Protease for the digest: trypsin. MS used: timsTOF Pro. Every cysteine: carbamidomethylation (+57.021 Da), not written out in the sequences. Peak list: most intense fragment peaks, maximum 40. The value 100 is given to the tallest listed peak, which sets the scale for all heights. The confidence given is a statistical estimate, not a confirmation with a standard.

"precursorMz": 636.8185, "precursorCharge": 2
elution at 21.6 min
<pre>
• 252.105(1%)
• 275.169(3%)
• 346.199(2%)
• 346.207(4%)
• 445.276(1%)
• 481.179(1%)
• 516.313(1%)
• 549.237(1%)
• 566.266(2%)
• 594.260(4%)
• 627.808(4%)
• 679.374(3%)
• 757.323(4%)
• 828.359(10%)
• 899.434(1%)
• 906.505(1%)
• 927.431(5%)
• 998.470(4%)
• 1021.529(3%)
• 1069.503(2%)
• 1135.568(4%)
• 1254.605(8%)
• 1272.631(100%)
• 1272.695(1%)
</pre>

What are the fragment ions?
252.105  b2
275.169  y3
346.207  y4
445.276  y5
481.179  b4
516.313  y6
566.266  a5
594.260  b5
627.808  prec-H2O++
679.374  y7
757.323  b6
828.359  b7
899.434  a8
906.505  y9
927.431  b8
998.470  b9
1021.529  y10
1069.503  b10
1135.568  y11
1272.631  prec

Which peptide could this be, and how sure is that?
* HNDNIYAVAAGK | very high

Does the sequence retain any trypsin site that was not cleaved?
It has none.